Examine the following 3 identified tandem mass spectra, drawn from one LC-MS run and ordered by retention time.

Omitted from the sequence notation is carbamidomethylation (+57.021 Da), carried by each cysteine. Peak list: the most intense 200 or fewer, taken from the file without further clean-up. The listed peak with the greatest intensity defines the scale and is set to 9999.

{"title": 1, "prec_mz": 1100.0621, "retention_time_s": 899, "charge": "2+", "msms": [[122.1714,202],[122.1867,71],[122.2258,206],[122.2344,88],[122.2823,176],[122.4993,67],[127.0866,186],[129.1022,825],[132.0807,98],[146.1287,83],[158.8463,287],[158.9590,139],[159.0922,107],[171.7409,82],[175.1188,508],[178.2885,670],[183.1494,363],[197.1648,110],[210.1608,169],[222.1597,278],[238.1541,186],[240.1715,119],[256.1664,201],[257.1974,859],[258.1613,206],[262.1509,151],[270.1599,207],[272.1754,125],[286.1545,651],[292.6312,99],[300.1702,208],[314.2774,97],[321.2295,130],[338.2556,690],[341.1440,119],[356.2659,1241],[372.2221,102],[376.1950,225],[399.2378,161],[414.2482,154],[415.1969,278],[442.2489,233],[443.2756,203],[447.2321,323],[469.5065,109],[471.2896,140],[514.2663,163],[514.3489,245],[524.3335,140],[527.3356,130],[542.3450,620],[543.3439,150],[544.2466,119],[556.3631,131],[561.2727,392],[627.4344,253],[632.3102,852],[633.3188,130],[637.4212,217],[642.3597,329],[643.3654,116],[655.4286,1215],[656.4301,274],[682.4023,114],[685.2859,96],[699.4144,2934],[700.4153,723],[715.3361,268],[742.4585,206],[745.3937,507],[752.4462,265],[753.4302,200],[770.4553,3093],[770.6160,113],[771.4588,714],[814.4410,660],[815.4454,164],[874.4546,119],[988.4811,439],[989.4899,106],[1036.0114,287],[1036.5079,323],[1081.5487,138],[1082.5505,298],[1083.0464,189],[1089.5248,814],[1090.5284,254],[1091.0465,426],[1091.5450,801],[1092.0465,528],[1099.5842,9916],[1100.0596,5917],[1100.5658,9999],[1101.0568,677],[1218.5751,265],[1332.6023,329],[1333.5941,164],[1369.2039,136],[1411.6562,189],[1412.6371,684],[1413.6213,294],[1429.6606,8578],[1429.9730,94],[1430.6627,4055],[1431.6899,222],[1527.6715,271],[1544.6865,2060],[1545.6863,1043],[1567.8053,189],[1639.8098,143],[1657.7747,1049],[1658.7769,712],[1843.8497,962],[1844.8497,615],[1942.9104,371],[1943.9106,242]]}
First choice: KKVWLDPNETNEIANANSR 99%
Precursor mass error: +0.8 ppm
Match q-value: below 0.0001
Protein match: Large ribosomal subunit protein eL19 (Rpl19, P84099)
Order taken from the database: N11-E12
Explained peaks:
175.1188  y(1) +R
262.1509  y(2) +S
376.1950  y(3) +N
447.2321  y(4) +A
561.2727  y(5) +N
632.3102  y(6) +A
745.3937  y(7) +I
988.4811  y(9) +NE
1089.5248  y(10) +T
1218.5751  y(11) +E
1332.6023  y(12) +N
1429.6606  y(13) +P
715.3361  y(13)^2
1544.6865  y(14) +D
1657.7747  y(15) +L
1843.8497  y(16) +W
1942.9104  y(17) +V
1036.0114  y(18)^2 +K
257.1974  b(2) +KK
356.2659  b(3) +V
542.3450  b(4) +W
655.4286  b(5) +L
770.4553  b(6) +D
1567.8053  b(13)
544.2466  y(5)-17
1411.6562  y(13)-18
1412.6371  y(13)-17
1527.6715  y(14)-17
240.1715  b(2)-17
338.2556  b(3)-18
524.3335  b(4)-18
637.4212  b(5)-18
752.4462  b(6)-18
753.4302  b(6)-17
514.3489  a(4)
627.4344  a(5)
742.4585  a(6)
1091.0465  precursor-18^2
1091.5450  precursor-17^2
1100.0596  precursor^2
258.1613  internal VW-28
272.1754  internal WL-28
286.1545  internal VW
300.1702  internal WL
341.1440  internal PNE
399.2378  internal VWL
414.2482  internal KVW
415.1969  internal WLD
514.2663  internal VWLD
527.3356  internal KVWL
159.0922  imm(W)
543.3439  b(4) isotope
633.3188  y(6) isotope
656.4301  b(5) isotope
771.4588  b(6) isotope
989.4899  y(9) isotope
1036.5079  y(18)^2 isotope
1090.5284  y(10) isotope
1092.0465  precursor-17^2 isotope
1100.5658  precursor^2 isotope
1333.5941  y(12) isotope
1430.6627  y(13) isotope
1545.6863  y(14) isotope
1658.7769  y(15) isotope
1844.8497  y(16) isotope
1943.9106  y(17) isotope

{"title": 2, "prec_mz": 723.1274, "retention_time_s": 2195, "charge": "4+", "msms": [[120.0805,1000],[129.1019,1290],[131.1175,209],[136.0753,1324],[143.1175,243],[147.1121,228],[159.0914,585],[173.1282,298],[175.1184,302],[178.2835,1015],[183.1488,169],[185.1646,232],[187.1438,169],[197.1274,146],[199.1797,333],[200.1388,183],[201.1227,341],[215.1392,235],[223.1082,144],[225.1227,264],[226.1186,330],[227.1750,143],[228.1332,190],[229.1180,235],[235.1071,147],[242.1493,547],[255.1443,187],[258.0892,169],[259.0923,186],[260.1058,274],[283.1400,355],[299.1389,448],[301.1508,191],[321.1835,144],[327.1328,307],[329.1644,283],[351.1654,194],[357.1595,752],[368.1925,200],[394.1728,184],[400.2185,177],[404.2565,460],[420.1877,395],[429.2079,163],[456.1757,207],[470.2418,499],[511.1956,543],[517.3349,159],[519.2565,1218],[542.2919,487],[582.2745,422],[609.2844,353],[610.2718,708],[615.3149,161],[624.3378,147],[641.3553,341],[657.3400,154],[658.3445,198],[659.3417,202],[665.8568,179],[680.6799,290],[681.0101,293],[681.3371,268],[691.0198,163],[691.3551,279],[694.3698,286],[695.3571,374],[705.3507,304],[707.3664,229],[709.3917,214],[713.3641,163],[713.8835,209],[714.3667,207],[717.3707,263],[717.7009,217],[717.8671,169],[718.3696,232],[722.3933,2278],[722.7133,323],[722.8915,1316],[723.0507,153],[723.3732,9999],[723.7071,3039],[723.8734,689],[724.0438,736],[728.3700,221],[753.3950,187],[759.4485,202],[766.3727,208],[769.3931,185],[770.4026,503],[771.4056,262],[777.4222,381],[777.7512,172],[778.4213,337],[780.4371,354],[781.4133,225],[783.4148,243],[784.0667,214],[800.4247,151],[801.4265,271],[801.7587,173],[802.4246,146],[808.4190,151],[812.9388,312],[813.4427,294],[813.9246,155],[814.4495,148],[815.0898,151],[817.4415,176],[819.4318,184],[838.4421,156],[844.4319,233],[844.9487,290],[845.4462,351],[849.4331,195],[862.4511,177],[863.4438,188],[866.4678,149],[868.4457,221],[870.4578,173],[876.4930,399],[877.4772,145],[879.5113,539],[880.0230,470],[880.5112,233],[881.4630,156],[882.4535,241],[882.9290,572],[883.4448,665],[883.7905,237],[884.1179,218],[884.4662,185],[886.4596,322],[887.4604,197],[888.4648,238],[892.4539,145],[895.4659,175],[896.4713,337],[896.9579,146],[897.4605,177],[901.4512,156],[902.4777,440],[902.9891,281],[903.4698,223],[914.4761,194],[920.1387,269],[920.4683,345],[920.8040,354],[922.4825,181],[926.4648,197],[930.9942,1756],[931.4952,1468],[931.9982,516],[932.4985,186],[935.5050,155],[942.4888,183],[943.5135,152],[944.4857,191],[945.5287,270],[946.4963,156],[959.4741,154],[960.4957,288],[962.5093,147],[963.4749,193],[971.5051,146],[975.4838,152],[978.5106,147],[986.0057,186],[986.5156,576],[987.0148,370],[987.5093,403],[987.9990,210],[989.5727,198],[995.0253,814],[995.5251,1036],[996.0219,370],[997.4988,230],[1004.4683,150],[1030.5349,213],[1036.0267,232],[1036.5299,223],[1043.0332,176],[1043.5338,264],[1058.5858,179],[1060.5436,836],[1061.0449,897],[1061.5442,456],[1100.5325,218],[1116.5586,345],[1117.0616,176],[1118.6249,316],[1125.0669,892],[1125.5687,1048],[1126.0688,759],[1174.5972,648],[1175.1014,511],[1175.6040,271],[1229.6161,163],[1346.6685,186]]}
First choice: IQGGSVVEMQGDEMTRIIWELIKEK 99%
Precursor mass error: +1.0 ppm
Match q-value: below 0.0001
Protein match: Isocitrate dehydrogenase [NADP] cytoplasmic (Idh1, O88844)
Order taken from the database: I1-Q2, S5-V6, D12-I18, E20-L21, I22-E24
Explained peaks:
147.1121  y(1) +K
517.3349  y(4) +IKE
759.4485  y(6) +EL
945.5287  y(7) +W
902.4777  y(14)^2
930.9942  y(15)^2 +G
995.0253  y(16)^2 +Q
1060.5436  y(17)^2 +M
707.3664  y(17)^3
1125.0669  y(18)^2 +E
1174.5972  y(19)^2 +V
845.4462  y(21)^3 +SV
883.4448  y(23)^3 +GG
242.1493  b(2) +IQ
542.2919  b(6)
641.3553  b(7) +V
770.4026  b(8) +E
901.4512  b(9) +M
129.1019  y(1)-18
922.4825  y(15)-17^2
986.0057  y(16)-18^2
986.5156  y(16)-17^2
1116.5586  y(18)-17^2
225.1227  b(2)-17
624.3378  b(7)-17
301.1508  internal GGSV
159.0914  imm(W)
771.4056  b(8) isotope
931.4952  y(15)^2 isotope
931.9982  y(15)^2 2nd isotope
932.4985  y(15)^2 3rd isotope
987.0148  y(16)-17^2 isotope
987.5093  y(16)-17^2 2nd isotope
995.5251  y(16)^2 isotope
996.0219  y(16)^2 2nd isotope
1061.0449  y(17)^2 isotope
1061.5442  y(17)^2 2nd isotope
1117.0616  y(18)-17^2 isotope
1125.5687  y(18)^2 isotope
1126.0688  y(18)^2 2nd isotope
1175.1014  y(19)^2 isotope
1175.6040  y(19)^2 2nd isotope

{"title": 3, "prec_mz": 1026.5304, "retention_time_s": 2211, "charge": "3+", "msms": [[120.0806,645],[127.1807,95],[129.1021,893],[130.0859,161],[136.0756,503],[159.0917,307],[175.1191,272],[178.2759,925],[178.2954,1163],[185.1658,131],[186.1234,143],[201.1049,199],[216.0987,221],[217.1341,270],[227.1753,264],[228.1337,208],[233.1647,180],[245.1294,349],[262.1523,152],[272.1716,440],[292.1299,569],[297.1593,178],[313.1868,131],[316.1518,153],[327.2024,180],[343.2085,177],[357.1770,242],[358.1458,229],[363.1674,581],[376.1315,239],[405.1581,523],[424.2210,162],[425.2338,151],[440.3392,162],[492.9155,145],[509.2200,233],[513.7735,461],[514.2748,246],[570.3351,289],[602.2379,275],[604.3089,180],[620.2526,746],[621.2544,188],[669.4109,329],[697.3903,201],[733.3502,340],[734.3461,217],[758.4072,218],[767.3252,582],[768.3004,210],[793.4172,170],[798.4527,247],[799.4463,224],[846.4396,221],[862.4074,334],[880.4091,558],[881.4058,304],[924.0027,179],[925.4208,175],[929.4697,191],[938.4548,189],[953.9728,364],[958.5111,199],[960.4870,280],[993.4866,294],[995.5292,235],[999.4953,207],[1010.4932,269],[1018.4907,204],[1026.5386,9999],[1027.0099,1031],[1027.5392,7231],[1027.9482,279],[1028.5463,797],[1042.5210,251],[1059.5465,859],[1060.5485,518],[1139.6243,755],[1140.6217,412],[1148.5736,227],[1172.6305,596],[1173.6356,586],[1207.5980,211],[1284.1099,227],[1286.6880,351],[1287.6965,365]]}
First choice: YQALGAELNVLPFCSQFIPMEVINAPR 99%
Precursor mass error: +5.8 ppm
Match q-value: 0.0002
Protein match: Cytosolic 10-formyltetrahydrofolate dehydrogenase (Aldh1l1, Q8R0Y6)
Order taken from the database: Y1-Q2, L4-A6, P12-Q16, P19-M20, I23-N24
Explained peaks:
175.1191  y(1) +R
272.1716  y(2) +P
343.2085  y(3) +A
570.3351  y(5) +IN
669.4109  y(6) +V
798.4527  y(7) +E
513.7735  y(9)^2 +PM
1139.6243  y(10) +I
1286.6880  y(11) +F
292.1299  b(2) +YQ
363.1674  b(3) +A
604.3089  b(6) +LGA
733.3502  b(7) +E
846.4396  b(8) +L
960.4870  b(9) +N
1059.5465  b(10) +V
1172.6305  b(11) +L
1042.5210  b(10)-17
313.1868  internal QAL
327.2024  internal LNV
357.1770  internal ELN
358.1458  internal PME
376.1315  internal CSQ
405.1581  internal PFC
620.2526  internal PFCSQ
120.0806  imm(F)
136.0756  imm(Y)
514.2748  y(9)^2 isotope
621.2544  internal PFCSQ isotope
1060.5485  b(10) isotope
1140.6217  y(10) isotope
1173.6356  b(11) isotope
1287.6965  y(11) isotope

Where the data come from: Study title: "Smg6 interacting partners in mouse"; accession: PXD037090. Biological source: Mus musculus. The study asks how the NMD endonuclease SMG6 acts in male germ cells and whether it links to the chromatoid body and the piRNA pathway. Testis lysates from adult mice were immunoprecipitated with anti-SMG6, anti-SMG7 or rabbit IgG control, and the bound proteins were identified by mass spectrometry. Experimental condition: material: chromatoid body from testis; genotype: Smg6 germ-cell conditional knockout (Ngn3-Cre); extract: DDX4 immunoprecipitation (chromatoid body isolation). Enzyme used for proteolysis: trypsin. Measured on LTQ Orbitrap Elite (HCD).